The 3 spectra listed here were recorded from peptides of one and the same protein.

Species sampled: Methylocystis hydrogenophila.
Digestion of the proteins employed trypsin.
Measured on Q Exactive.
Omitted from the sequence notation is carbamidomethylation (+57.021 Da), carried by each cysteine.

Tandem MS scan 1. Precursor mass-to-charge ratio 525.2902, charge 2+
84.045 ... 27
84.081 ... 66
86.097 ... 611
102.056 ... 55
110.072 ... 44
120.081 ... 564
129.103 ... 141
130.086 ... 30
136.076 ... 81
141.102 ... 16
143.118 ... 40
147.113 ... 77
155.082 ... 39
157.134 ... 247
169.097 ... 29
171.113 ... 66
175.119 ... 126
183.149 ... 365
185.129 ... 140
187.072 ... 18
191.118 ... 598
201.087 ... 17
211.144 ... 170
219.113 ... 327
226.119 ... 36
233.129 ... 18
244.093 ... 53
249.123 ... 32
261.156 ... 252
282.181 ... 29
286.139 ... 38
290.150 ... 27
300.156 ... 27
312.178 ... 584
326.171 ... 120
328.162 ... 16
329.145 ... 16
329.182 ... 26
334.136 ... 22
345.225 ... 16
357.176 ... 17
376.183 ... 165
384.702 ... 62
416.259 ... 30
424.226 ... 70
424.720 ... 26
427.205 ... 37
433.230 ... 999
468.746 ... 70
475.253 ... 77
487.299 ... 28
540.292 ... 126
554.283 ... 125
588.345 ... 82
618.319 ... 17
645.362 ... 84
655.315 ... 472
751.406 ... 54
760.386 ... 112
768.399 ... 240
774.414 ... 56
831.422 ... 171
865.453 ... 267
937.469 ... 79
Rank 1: LAPLDLDHR
Conf.: 0.99
Other possibilities: -
Peak assignments:
84.045 ... 27 "n/a"
84.081 ... 66 "n/a"
86.097 ... 611 "imm L/I"
102.056 ... 55 "n/a"
110.072 ... 44 "imm H"
120.081 ... 564 "n/a"
129.103 ... 141 "n/a"
130.086 ... 30 "n/a"
136.076 ... 81 "n/a"
141.102 ... 16 "internal AP-CO"
143.118 ... 40 "n/a"
147.113 ... 77 "n/a"
155.082 ... 39 "n/a"
157.134 ... 247 "a2"
169.097 ... 29 "internal AP"
171.113 ... 66 "n/a"
175.119 ... 126 "y1"
183.149 ... 365 "internal PL-CO"
185.129 ... 140 "b2"
187.072 ... 18 "n/a"
191.118 ... 598 "n/a"
201.087 ... 17 "n/a"
211.144 ... 170 "internal PL"
219.113 ... 327 "n/a"
226.119 ... 36 "n/a"
233.129 ... 18 "n/a"
244.093 ... 53 "n/a"
249.123 ... 32 "n/a"
261.156 ... 252 "n/a"
282.181 ... 29 "b3"
286.139 ... 38 "n/a"
290.150 ... 27 "n/a"
300.156 ... 27 "n/a"
312.178 ... 584 "y2"
326.171 ... 120 "internal PLD"
328.162 ... 16 "y5++"
329.145 ... 16 "n/a"
329.182 ... 26 "n/a"
334.136 ... 22 "n/a"
345.225 ... 16 "n/a"
357.176 ... 17 "n/a"
376.183 ... 165 "n/a"
384.702 ... 62 "y6++"
416.259 ... 30 "n/a"
424.226 ... 70 "y7-H2O++"
424.720 ... 26 "y7-NH3++"
427.205 ... 37 "y3"
433.230 ... 999 "y7++"
468.746 ... 70 "y8++"
475.253 ... 77 "n/a"
487.299 ... 28 "n/a"
540.292 ... 126 "y4"
554.283 ... 125 "internal PLDLD"
588.345 ... 82 "n/a"
618.319 ... 17 "n/a"
645.362 ... 84 "n/a"
655.315 ... 472 "y5"
751.406 ... 54 "n/a"
760.386 ... 112 "n/a"
768.399 ... 240 "y6"
774.414 ... 56 "n/a"
831.422 ... 171 "n/a"
865.453 ... 267 "y7"
937.469 ... 79 "n/a"

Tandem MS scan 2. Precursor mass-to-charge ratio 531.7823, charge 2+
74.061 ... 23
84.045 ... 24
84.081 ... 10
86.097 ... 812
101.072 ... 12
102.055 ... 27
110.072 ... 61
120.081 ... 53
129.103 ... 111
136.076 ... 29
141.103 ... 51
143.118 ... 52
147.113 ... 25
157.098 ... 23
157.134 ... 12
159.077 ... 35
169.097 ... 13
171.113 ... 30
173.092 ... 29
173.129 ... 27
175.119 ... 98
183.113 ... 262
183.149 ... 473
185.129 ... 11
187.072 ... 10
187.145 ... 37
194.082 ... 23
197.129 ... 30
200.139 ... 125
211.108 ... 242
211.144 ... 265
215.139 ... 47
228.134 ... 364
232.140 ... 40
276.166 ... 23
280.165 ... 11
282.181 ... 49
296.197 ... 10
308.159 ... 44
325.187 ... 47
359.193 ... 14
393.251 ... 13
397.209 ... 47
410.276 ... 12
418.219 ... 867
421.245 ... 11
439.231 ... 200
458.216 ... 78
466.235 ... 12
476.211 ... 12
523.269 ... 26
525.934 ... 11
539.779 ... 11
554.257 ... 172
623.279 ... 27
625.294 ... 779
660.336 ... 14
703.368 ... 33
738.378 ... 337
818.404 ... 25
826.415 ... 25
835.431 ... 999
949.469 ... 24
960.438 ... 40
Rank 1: LNPLADYTR
Conf.: 0.99
Other possibilities: -
Peak assignments:
74.061 ... 23 "imm T"
84.045 ... 24 "n/a"
84.081 ... 10 "n/a"
86.097 ... 812 "imm L/I"
101.072 ... 12 "n/a"
102.055 ... 27 "n/a"
110.072 ... 61 "n/a"
120.081 ... 53 "n/a"
129.103 ... 111 "n/a"
136.076 ... 29 "imm Y"
141.103 ... 51 "n/a"
143.118 ... 52 "n/a"
147.113 ... 25 "n/a"
157.098 ... 23 "n/a"
157.134 ... 12 "internal LA-CO"
159.077 ... 35 "internal AD-CO"
169.097 ... 13 "n/a"
171.113 ... 30 "n/a"
173.092 ... 29 "n/a"
173.129 ... 27 "n/a"
175.119 ... 98 "y1"
183.113 ... 262 "n/a"
183.149 ... 473 "internal PL-CO"
185.129 ... 11 "internal LA"
187.072 ... 10 "internal AD"
187.145 ... 37 "n/a"
194.082 ... 23 "n/a"
197.129 ... 30 "n/a"
200.139 ... 125 "a2"
211.108 ... 242 "b2-NH3"
211.144 ... 265 "internal PL"
215.139 ... 47 "n/a"
228.134 ... 364 "b2"
232.140 ... 40 "n/a"
276.166 ... 23 "y2"
280.165 ... 11 "n/a"
282.181 ... 49 "internal PLA"
296.197 ... 10 "n/a"
308.159 ... 44 "b3-NH3"
325.187 ... 47 "b3"
359.193 ... 14 "n/a"
393.251 ... 13 "n/a"
397.209 ... 47 "internal PLAD"
410.276 ... 12 "n/a"
418.219 ... 867 "y7++"
421.245 ... 11 "b4-NH3"
439.231 ... 200 "y3"
458.216 ... 78 "n/a"
466.235 ... 12 "y8-H2O++"
476.211 ... 12 "n/a"
523.269 ... 26 "precursor-NH3++"
525.934 ... 11 "n/a"
539.779 ... 11 "n/a"
554.257 ... 172 "y4"
623.279 ... 27 "n/a"
625.294 ... 779 "y5"
660.336 ... 14 "n/a"
703.368 ... 33 "n/a"
738.378 ... 337 "y6"
818.404 ... 25 "y7-NH3"
826.415 ... 25 "n/a"
835.431 ... 999 "y7"
949.469 ... 24 "y8"
960.438 ... 40 "n/a"

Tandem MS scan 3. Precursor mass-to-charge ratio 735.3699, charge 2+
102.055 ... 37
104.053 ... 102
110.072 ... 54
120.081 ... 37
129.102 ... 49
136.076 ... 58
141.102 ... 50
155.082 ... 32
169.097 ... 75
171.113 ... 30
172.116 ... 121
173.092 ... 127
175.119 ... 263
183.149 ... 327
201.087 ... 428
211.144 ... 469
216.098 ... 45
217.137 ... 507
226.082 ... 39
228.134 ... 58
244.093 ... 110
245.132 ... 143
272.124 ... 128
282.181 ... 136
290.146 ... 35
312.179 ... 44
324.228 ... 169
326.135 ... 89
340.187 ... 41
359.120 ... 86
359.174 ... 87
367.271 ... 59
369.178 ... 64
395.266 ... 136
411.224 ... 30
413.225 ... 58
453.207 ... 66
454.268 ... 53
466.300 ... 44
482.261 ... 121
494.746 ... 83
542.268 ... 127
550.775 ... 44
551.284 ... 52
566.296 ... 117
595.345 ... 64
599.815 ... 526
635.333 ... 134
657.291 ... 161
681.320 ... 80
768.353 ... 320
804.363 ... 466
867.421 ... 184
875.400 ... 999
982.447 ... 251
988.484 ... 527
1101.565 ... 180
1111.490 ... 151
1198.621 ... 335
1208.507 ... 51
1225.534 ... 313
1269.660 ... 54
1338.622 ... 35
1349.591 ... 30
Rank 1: AEAPLIAFDETHR
Conf.: 0.99
Other possibilities: -
Peak assignments:
102.055 ... 37 "imm E"
104.053 ... 102 "n/a"
110.072 ... 54 "imm H"
120.081 ... 37 "imm F"
129.102 ... 49 "n/a"
136.076 ... 58 "n/a"
141.102 ... 50 "internal AP-CO"
155.082 ... 32 "n/a"
169.097 ... 75 "internal AP"
171.113 ... 30 "n/a"
172.116 ... 121 "n/a"
173.092 ... 127 "a2"
175.119 ... 263 "y1"
183.149 ... 327 "internal PL-CO"
201.087 ... 428 "b2"
211.144 ... 469 "internal PL"
216.098 ... 45 "n/a"
217.137 ... 507 "n/a"
226.082 ... 39 "n/a"
228.134 ... 58 "n/a"
244.093 ... 110 "n/a"
245.132 ... 143 "n/a"
272.124 ... 128 "b3"
282.181 ... 136 "internal APL"
290.146 ... 35 "n/a"
312.179 ... 44 "y2"
324.228 ... 169 "internal PLI"
326.135 ... 89 "n/a"
340.187 ... 41 "n/a"
359.120 ... 86 "n/a"
359.174 ... 87 "n/a"
367.271 ... 59 "n/a"
369.178 ... 64 "b4"
395.266 ... 136 "internal APLI"
411.224 ... 30 "internal EAPL"
413.225 ... 58 "y3"
453.207 ... 66 "n/a"
454.268 ... 53 "a5"
466.300 ... 44 "n/a"
482.261 ... 121 "b5"
494.746 ... 83 "y8++"
542.268 ... 127 "y4"
550.775 ... 44 "n/a"
551.284 ... 52 "y9++"
566.296 ... 117 "n/a"
595.345 ... 64 "b6"
599.815 ... 526 "y10++"
635.333 ... 134 "y11++"
657.291 ... 161 "y5"
681.320 ... 80 "n/a"
768.353 ... 320 "n/a"
804.363 ... 466 "y6"
867.421 ... 184 "n/a"
875.400 ... 999 "y7"
982.447 ... 251 "n/a"
988.484 ... 527 "y8"
1101.565 ... 180 "y9"
1111.490 ... 151 "n/a"
1198.621 ... 335 "y10"
1208.507 ... 51 "n/a"
1225.534 ... 313 "n/a"
1269.660 ... 54 "y11"
1338.622 ... 35 "n/a"
1349.591 ... 30 "n/a"

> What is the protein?
Adenosine 5'-phosphosulfate reductase (cysH, A0ABX6EL04, Methylocystis rosea).

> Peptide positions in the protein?
LAPLDLDHR (13-21), AEAPLIAFDETHR (150-162), LNPLADYTR (166-174).

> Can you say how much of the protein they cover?
31 of 249 residues covered (12%).